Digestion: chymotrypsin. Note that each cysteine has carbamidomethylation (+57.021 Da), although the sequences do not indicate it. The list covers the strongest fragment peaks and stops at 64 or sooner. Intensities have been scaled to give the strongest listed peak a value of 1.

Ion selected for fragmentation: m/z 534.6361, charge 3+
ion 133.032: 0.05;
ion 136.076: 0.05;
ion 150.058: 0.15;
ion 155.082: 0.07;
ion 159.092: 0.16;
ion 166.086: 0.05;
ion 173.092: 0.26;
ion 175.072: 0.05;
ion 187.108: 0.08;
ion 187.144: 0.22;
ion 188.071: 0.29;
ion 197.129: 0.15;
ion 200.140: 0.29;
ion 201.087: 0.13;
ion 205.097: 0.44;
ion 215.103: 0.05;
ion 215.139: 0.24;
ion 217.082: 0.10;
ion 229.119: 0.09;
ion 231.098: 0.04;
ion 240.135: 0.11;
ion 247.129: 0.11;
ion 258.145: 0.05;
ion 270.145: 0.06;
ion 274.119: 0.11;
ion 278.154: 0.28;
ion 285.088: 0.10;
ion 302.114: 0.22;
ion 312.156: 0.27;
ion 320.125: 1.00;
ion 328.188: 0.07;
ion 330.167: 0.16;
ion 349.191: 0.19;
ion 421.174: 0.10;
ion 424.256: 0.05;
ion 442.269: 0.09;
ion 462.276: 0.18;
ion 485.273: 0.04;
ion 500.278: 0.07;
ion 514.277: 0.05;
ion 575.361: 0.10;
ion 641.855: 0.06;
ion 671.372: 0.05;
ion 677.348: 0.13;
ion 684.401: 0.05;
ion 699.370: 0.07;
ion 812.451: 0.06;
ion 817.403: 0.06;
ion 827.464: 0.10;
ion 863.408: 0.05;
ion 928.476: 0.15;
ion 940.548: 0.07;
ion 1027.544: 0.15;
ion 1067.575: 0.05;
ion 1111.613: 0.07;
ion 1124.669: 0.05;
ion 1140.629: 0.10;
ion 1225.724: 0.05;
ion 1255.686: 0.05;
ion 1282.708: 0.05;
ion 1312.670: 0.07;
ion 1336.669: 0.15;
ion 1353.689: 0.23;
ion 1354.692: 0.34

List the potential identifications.
* AEKLNKEDVIIAKM (confidence 99%)

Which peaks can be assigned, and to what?
150.058	y1
278.154	y2
349.191	y3
462.276	y4
575.361	y5
201.087	b2
442.269	b4
684.401	b6
928.476	b8
1027.544	b9
514.277	b9(2+)
1140.629	b10
312.156	b3-NH3
424.256	b4-H2O
270.145	b5-NH3(2+)
173.092	a2
328.188	int. DVI
485.273	int. EKLN

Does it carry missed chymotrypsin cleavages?
The enzyme failed to cut after L4, giving a count of 1.